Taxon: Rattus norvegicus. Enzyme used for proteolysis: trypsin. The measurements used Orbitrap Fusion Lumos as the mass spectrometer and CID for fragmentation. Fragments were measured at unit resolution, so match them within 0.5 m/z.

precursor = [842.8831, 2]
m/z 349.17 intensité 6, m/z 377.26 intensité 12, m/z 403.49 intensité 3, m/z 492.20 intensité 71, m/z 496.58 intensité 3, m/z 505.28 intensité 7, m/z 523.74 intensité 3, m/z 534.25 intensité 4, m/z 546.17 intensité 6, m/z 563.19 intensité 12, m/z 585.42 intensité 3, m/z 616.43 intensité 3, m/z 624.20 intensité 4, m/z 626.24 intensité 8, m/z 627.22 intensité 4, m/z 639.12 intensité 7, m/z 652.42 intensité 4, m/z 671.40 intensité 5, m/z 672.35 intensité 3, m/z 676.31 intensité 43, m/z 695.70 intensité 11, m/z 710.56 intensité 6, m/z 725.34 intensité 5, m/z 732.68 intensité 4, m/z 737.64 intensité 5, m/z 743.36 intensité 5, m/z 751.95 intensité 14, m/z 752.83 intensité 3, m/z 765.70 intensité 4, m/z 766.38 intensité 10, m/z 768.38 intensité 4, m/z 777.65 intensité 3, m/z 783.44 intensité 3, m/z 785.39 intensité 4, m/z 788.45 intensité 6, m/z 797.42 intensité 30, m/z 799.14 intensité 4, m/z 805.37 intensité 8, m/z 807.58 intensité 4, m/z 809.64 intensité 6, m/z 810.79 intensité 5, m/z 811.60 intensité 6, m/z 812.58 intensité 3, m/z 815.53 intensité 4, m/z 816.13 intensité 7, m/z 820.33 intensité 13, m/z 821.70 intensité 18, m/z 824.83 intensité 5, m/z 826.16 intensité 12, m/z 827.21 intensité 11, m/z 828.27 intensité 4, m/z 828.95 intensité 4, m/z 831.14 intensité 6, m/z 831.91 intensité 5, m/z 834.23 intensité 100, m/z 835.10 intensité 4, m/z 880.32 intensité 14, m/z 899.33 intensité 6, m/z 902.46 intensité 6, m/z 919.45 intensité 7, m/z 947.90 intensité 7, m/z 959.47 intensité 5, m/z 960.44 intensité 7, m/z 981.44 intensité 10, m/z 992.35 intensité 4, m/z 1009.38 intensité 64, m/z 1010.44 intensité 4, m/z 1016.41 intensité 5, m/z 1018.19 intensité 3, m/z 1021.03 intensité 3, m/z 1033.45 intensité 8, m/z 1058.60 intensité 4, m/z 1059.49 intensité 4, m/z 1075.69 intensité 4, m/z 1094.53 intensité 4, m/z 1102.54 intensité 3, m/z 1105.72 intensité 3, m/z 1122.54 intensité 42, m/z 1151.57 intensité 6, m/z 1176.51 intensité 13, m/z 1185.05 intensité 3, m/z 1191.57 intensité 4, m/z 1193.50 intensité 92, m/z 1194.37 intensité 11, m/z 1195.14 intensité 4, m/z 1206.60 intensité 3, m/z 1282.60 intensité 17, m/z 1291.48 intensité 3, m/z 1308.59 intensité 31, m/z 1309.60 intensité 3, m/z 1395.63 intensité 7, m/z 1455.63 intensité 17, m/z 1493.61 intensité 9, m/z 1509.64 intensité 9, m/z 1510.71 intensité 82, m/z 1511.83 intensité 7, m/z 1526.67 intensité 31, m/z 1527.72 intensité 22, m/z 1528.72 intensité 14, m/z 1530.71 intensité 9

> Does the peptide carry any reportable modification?
Yes, as follows: a TMT 6/10/11-plex tag on the N-terminus, carbamidomethylation on C3 and carbamidomethylation on C8.

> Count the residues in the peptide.
A total of 11 residues.

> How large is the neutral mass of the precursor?
Neutral mass: 1683.752 Da; formula: (m/z − 1.00728) × 2.

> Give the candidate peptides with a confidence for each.
[+229.1629]-FDC[+57.0215]NNEIC[+57.0215]IDR
Confidence in the match: confident
Next best: none

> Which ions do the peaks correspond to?
mz,ion
563.19,y4
676.31,y5
805.37,y6
919.45,y7
1033.45,y8
1193.50,y9
1308.59,y10
377.26,b1
492.20,b2
652.42,b3
766.38,b4
880.32,b5
1009.38,b6
1122.54,b7
1282.60,b8
1395.63,b9
1510.71,b10
546.17,y4-17
788.45,y6-17
902.46,y7-17
1016.41,y8-17
1176.51,y9-17
1291.48,y10-17
992.35,b6-17
1493.61,b10-17
349.17,a1
624.20,a3
981.44,a6
834.23,p-18^2+
1010.44,b6 13C
1194.37,y9 13C
1309.60,y10 13C
1511.83,b10 13C